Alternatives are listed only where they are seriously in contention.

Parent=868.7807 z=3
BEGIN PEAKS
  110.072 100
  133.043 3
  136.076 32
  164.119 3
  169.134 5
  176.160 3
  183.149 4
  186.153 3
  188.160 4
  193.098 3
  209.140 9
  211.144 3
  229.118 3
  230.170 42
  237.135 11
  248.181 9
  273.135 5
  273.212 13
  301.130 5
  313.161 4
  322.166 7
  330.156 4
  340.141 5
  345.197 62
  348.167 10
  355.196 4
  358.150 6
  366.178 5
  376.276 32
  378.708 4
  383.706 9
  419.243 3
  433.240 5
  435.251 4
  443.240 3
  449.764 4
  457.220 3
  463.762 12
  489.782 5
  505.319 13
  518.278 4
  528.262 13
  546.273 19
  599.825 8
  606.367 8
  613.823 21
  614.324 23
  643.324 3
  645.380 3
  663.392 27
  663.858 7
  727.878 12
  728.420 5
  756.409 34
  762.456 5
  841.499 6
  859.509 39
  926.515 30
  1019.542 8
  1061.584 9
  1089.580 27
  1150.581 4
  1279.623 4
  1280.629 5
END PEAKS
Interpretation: [TMT6plex]-N[Deamidated]GGSPIIGYHVEMC[Carbamidomethyl]PVGTEK[TMT6plex] [0.99]
Calculated mass: 2603.3129 Da; Precursor mass error: +2.8 ppm; Matched intensity: 83%; Bond coverage: 16 of 19; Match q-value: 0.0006; Observed mass: 2603.320 Da
Labelled peaks:
BEGIN PEAKS
  110.072 100 imm H
  133.043 3 imm C(cam)
  136.076 32 imm Y
  164.119 3 ?
  169.134 5 ?
  176.160 3 ?
  183.149 4 internal PI-CO
  186.153 3 ?
  188.160 4 ?
  193.098 3 ?
  209.140 9 internal HV-CO
  211.144 3 internal PI
  229.118 3 internal VE
  230.170 42 whole tag
  237.135 11 internal HV
  248.181 9 ?
  273.135 5 internal YH-CO
  273.212 13 ?
  301.130 5 internal YH
  313.161 4 ?
  322.166 7 ?
  330.156 4 ?
  340.141 5 ?
  345.197 62 b1
  348.167 10 internal HVE-H2O
  355.196 4 internal GSPI
  358.150 6 internal GYH
  366.178 5 internal HVE
  376.276 32 y1
  378.708 4 ?
  383.706 9 ?
  419.243 3 ?
  433.240 5 ?
  435.251 4 ?
  443.240 3 ?
  449.764 4 ?
  457.220 3 internal GYHV
  463.762 12 ?
  489.782 5 ?
  505.319 13 y2
  518.278 4 a4
  528.262 13 b4-H2O
  546.273 19 b4
  599.825 8 ?
  606.367 8 y3
  613.823 21 b10^2+
  614.324 23 b10^2+ isotope
  643.324 3 b5
  645.380 3 y4-H2O
  663.392 27 y4
  663.858 7 ?
  727.878 12 b12^2+
  728.420 5 ?
  756.409 34 b6
  762.456 5 y5
  841.499 6 y6-H2O
  859.509 39 y6
  926.515 30 b8
  1019.542 8 y7
  1061.584 9 a9
  1089.580 27 b9
  1150.581 4 y8
  1279.623 4 y9
  1280.629 5 y9 isotope
END PEAKS

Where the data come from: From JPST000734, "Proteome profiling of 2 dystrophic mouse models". The sample originates from Mus musculus. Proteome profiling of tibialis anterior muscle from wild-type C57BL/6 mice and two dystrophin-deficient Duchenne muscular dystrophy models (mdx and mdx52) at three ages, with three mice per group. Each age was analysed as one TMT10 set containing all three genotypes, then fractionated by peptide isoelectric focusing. The sample: strain: C57BL/6 background; material: tibialis anterior muscle; health: mixed: healthy and Duchenne muscular dystrophy models; time: 80 weeks of age; multiplexed genotypes: wild type, mdx, mdx52 (3 mice each); fraction: IEF fraction 48. Peptides were generated by digestion with trypsin. Acquired on Q Exactive with HCD.